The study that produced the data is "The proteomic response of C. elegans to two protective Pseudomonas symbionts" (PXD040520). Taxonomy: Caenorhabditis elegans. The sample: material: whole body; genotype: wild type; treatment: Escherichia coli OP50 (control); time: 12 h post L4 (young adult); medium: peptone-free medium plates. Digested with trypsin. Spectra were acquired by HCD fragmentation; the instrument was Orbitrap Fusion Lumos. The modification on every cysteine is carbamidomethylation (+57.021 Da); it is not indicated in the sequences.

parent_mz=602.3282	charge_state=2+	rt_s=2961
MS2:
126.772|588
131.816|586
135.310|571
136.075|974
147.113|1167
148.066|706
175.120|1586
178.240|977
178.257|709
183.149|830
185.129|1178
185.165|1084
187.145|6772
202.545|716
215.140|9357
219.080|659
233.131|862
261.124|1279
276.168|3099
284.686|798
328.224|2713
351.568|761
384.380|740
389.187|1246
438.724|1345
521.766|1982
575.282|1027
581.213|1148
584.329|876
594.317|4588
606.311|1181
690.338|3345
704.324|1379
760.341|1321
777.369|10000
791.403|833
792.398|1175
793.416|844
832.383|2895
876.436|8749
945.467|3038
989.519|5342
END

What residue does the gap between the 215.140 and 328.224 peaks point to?
They sit 113.084 apart, and that matches leucine or isoleucine (L/I) (residue mass 113.084).

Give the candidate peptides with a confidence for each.
1. TLIVSSYQHR [99%]

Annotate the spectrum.
777.369 y6, 215.140 b2, 876.436 y7, 187.145 a2, 989.519 y8, 690.338 y5, 328.224 b3, 175.120 y1, 438.724 y7^2, 760.341 y6-NH3, 389.187 y6^2, 136.075 imm. Y
Probable co-eluting peptide: YPIQESPDTR, charge 2, m/z 603.29; its peaks: 261.124 b2, 276.168 y2, 575.282 y5, 704.324 y6, 832.383 y7, 945.467 y8